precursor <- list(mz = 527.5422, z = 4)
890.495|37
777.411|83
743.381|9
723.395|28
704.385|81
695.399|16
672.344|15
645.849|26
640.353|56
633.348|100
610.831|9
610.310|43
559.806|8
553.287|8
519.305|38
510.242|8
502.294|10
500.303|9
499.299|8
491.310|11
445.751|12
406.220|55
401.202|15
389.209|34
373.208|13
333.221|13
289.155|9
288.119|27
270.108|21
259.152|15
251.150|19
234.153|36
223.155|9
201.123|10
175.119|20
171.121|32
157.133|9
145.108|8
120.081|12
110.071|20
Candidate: [iTRAQ4plex]-NFLNAIATDIIHLHSQR, 99%
Precursor mass error: -2.8 ppm
Backbone bonds with an ion: 12 of 16
Protein: ATP-binding cassette sub-family F member 3 (Abcf3, Q8K268)
Residues: 385-401
Species: Mus musculus
Residues whose order the peaks leave open: A7-T8, L13-Q16
Peak assignments: {"imm H": 110.07, "imm F": 120.08, "cleaved tag": 145.11, "y1": 175.12, "internal-IH-CO": 223.16, "internal-IH": 251.15, "b1": 259.15, "internal-ATD-H2O": 270.11, "internal-ATD": 288.12, "y6 2+": 389.21, "internal-IATD": 401.20, "b2": 406.22, "y7 2+": 445.75, "a3": 491.31, "y8 2+": 502.29, "y4-NH3": 510.24, "b3": 519.31, "y9 2+": 559.81, "b4": 633.35, "y5": 640.35, "y11 2+": 645.85, "b5": 704.39, "y6": 777.41, "y7": 890.50}

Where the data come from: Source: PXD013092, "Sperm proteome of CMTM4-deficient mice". The sample was obtained from Mus musculus. Sample conditions: material: sperm; itraq mix: Cmtm4 knockout and wild type. enzyme=trypsin. Data were collected on Q Exactive.